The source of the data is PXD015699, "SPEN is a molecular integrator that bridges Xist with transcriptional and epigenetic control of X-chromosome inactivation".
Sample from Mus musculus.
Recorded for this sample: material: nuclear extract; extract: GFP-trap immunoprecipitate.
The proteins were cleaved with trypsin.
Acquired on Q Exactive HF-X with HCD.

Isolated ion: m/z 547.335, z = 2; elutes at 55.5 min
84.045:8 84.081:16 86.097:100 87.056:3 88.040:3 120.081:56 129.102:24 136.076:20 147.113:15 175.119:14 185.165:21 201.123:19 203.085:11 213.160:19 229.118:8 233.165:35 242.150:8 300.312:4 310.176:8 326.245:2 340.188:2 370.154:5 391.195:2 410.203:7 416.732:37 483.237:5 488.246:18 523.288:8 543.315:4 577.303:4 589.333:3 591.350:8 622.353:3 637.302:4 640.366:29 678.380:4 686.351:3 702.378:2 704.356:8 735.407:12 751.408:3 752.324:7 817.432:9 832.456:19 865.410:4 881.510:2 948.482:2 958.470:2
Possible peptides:
1. LVLQPPLEGK - secure, 99%
Mods: none
Cleavages seen: 5 of 9
Protein: Methylcytosine dioxygenase TET2 (Tet2, Q4JK59)
Observed mass: 1092.655 Da
Residues whose order the peaks leave open: L1-V2, P6-G9
Explained peaks:
immonium E-18	84.045
immonium K-17	84.081
immonium L/I	86.097
y1-18	129.102
y1	147.113
a2	185.165
b2	213.160
b3	326.245
int(PLE)	340.188
y5	543.315
y6-18	622.353
y6	640.366
y8	881.510